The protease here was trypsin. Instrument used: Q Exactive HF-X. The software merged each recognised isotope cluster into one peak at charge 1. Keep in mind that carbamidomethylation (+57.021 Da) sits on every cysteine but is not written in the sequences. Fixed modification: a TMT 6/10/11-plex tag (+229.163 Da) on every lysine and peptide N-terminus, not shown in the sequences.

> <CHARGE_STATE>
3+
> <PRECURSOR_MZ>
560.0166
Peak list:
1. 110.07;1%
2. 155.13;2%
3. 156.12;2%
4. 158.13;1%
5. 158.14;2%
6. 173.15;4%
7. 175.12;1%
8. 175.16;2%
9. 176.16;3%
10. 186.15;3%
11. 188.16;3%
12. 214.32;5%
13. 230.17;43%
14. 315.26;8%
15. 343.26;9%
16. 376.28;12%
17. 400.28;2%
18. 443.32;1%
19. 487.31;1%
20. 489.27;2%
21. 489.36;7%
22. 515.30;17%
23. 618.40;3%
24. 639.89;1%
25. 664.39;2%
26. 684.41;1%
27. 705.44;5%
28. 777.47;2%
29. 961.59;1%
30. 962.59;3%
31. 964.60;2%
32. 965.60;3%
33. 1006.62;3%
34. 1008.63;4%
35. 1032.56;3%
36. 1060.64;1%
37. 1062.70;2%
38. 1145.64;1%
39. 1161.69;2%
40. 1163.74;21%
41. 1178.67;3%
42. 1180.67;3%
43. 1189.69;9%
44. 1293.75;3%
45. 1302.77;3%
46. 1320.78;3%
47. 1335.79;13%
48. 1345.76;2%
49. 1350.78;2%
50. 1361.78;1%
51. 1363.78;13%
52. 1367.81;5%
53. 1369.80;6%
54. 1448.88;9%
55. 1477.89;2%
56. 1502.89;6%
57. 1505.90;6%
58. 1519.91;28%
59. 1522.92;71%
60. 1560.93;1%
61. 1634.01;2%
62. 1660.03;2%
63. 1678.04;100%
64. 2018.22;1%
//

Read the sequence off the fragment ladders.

The precursor ion (m/z 560.0166, charge 3+) has a neutral mass of 1677.028 Da.

y series read C-terminus first; origin at water plus a proton (19.018):
y1 376.28: +357.26 = K(+229.16)
y2 489.36: +113.08 = L/I
y3 618.40: +129.04 = E
y4 705.44: +87.04 = S
y5 1062.70: +357.26 = K(+229.16)
y6 1163.74: +101.04 = T
y8 1335.79: +172.05 = a gap that fits D + G (order open)
MH+ - last y ion: 342.25 = L/I with the terminal +229.16

For the b series, read from the N-terminus and start from a proton (1.007):
b1 343.26: +342.25 = L/I with the terminal +229.16
b2 400.28: +57.02 = G
b3 515.30: +115.02 = D
b 1060.64: +545.34 = residues not identified by this step
b 1189.69: +129.05 = E
b 1302.77: +113.08 = L/I
From: last b ion; to: whole peptide (MH+ - H2O); difference: 357.25 = K(+229.16)

Spectrum assigned to IGDTKSEIK (calc. 1677.028 Da). Caveat: nothing in these steps tells L from I.

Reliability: secure
Fragment matches:
- prec, 1678.04
- intact tag, 230.17
- y6, 1163.74
- b3, 515.30
- y8, 1335.79
- y1, 376.28
- b7, 1189.69
- b1, 343.26
- a1, 315.26
- y2, 489.36
- y4, 705.44
- y3, 618.40
- b8, 1302.77
- a7, 1161.69
- y5, 1062.70
- b2, 400.28
- y7²⁺, 639.89
- b6, 1060.64
- b5²⁺, 487.31